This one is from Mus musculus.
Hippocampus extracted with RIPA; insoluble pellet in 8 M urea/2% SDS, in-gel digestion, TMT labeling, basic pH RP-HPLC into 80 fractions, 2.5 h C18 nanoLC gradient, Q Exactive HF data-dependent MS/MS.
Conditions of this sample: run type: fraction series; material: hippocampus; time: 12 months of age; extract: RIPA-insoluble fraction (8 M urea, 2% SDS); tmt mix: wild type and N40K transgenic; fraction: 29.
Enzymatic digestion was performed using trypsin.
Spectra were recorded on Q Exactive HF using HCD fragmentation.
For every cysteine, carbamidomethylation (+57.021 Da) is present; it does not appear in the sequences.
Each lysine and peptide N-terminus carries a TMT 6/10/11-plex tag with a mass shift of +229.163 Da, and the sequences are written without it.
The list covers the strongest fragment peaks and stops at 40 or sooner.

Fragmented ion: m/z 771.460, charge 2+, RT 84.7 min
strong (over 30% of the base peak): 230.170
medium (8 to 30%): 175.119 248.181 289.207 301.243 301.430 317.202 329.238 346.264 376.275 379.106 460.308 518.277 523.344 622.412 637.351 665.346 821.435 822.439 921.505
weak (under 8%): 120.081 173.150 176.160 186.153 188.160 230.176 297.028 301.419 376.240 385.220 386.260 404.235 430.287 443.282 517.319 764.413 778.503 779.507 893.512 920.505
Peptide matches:
- SSNFVGVVFK 0.99
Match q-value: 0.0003
Protein match: Cholesterol transporter ABCA5 (Abca5, Q8K448)
Location: 123-132
Fragment ions: 120.081 [imm F] | 230.170 [tag ion] | 289.207 [a1+] | 317.202 [b1+] | 376.240 [a2+] | 376.275 [y1+] | 404.235 [b2+] | 518.277 [b3+] | 523.344 [y2+] | 622.412 [y3+] | 637.351 [a4+] | 665.346 [b4+] | 764.413 [b5+] | 778.503 [y5+] | 821.435 [b6+] | 920.505 [b7+]